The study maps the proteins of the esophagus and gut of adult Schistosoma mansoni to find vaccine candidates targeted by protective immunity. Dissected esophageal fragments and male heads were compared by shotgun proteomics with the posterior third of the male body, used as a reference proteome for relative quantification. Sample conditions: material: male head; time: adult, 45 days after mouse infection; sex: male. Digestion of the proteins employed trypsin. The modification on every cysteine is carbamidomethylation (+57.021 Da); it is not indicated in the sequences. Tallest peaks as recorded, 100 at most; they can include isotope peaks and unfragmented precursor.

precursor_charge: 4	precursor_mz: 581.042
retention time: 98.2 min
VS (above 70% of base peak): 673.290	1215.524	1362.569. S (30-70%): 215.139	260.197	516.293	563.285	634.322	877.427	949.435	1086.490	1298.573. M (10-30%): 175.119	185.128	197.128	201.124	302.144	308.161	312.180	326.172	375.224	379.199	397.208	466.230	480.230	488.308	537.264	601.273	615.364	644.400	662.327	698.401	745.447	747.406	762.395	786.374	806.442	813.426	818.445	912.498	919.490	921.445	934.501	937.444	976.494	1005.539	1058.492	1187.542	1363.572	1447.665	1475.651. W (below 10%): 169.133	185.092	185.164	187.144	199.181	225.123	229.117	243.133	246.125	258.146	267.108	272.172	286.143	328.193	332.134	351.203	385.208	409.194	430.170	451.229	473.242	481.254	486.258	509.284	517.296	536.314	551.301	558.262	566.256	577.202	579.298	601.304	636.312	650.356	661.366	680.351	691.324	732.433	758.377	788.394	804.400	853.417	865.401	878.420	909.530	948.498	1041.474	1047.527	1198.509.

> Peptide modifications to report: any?
Yes, the peptide carries oxidation on M11.

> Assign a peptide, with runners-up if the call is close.
TREGNDLYHEM(ox)ITTGVIDLK
Match confidence: secure, 99%
Other contenders: -

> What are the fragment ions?
260.197	y2
375.224	y3
488.308	y4
644.400	y6
745.447	y7
558.262	b5
673.290	b6
786.374	b7
949.435	b8
1086.490	b9
1215.524	b10
1362.569	b11
1475.651	b12
1198.509	b10-NH3
1298.573	b11-CH4SO
758.377	a7
921.445	a8
1187.542	a10
1447.665	a12
258.146	int. TGV
385.208	int. GVID
430.170	int. YHE
1363.572	b11 iso1

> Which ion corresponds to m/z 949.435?
m/z 949.435 represents b8, namely the first 8 residues (TREGNDLY), charge 1+.

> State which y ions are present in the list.
y2, y3, y4, y6 and y7.